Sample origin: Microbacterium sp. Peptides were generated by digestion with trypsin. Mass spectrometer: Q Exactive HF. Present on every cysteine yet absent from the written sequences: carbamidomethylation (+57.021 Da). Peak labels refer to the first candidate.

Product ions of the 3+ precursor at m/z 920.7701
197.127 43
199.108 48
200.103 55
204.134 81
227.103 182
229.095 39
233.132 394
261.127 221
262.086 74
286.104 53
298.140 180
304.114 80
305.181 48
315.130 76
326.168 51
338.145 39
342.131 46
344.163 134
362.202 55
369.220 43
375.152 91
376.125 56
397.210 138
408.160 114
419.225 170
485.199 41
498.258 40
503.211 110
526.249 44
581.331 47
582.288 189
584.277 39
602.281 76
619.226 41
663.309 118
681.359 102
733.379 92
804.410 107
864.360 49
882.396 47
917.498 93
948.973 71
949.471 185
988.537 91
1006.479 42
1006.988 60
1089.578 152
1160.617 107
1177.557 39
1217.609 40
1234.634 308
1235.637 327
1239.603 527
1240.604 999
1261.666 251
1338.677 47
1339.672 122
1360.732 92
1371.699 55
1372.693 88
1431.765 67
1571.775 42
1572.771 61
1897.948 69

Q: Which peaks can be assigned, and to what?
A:
  197.127 b2-64
  204.134 y2
  233.132 a2
  261.127 b2
  305.181 y3
  338.145 AEH internal
  342.131 DPE internal
  344.163 b3-64
  362.202 y4
  397.210 PEVA internal
  408.160 b3
  419.225 y5
  526.249 PEVAE internal
  582.288 y6
  619.226 b5-17
  663.309 PEVAEH internal
  681.359 y7
  864.360 b7
  948.973 y18^2
  1006.479 y19^2
  1006.988 y19^2 isotope
  1217.609 y12-17
  1234.634 y12
  1235.637 y12 isotope
  1371.699 y13
  1372.693 y13 isotope
  1571.775 y15
  1572.771 y15 isotope

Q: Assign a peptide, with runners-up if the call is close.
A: {"M[Oxidation]LM[Oxidation]NNLDPEVAEHPEDLVVYGGTGK": "99%"}
Further peaks fit a co-eluting peptide: LAPEAVTATALAGEDITAK [z=2] - b6 581.331, y8 804.410, y9 917.498, y10 988.537, y11 1089.578, y12 1160.617, y13 1261.666, y14 1360.732, y15 1431.765